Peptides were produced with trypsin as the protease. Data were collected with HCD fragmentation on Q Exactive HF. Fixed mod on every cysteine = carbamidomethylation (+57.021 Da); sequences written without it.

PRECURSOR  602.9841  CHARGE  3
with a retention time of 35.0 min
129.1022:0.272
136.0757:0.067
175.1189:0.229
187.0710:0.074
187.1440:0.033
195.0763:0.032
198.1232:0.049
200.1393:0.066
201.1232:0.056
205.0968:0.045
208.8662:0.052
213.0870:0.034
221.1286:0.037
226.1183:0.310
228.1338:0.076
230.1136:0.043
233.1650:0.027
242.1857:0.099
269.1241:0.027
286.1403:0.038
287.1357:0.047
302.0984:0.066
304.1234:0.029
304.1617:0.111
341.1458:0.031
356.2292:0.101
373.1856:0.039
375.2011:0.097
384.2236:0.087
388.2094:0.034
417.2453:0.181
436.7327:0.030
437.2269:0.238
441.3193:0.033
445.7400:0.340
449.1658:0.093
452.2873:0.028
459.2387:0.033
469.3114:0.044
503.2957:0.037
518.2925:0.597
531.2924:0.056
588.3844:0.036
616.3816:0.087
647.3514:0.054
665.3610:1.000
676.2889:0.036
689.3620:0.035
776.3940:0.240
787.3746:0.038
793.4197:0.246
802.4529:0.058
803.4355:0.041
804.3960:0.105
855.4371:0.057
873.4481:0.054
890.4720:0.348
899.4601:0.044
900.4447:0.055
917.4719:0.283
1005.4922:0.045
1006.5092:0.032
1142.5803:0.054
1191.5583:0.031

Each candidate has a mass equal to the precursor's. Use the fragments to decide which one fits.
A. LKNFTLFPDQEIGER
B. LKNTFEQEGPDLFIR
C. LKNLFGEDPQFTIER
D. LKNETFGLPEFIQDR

Answer C: LKNLFGEDPQFTIER.

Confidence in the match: fairly high
Fragment ions: {"175.1189": "y1+", "187.0710": "internal-GE", "198.1232": "internal-PQ-CO", "200.1393": "internal-NL-CO", "205.0968": "internal-FG", "213.0870": "internal-DP", "226.1183": "internal-PQ", "228.1338": "internal-NL", "242.1857": "b2+", "287.1357": "y2-NH3+", "302.0984": "internal-GED", "304.1617": "y2+", "341.1458": "internal-DPQ", "356.2292": "b3+", "373.1856": "internal-PQF", "375.2011": "internal-NLF", "388.2094": "y6-H2O++", "417.2453": "y3+", "436.7327": "y7-H2O++", "437.2269": "y7-NH3++", "441.3193": "a4+", "445.7400": "y7++", "449.1658": "internal-FGED", "452.2873": "b4-NH3+", "459.2387": "b8++", "469.3114": "b4+", "503.2957": "internal-KNLF", "518.2925": "y4+", "588.3844": "a5+", "616.3816": "b5+", "647.3514": "y5-H2O+", "665.3610": "y5+", "776.3940": "y6-NH3+", "793.4197": "y6+", "873.4481": "y7-NH3+", "890.4720": "y7+", "899.4601": "b8-H2O+", "900.4447": "b8-NH3+", "917.4719": "b8+", "1005.4922": "y8+", "1142.5803": "b10+", "1191.5583": "y10+"}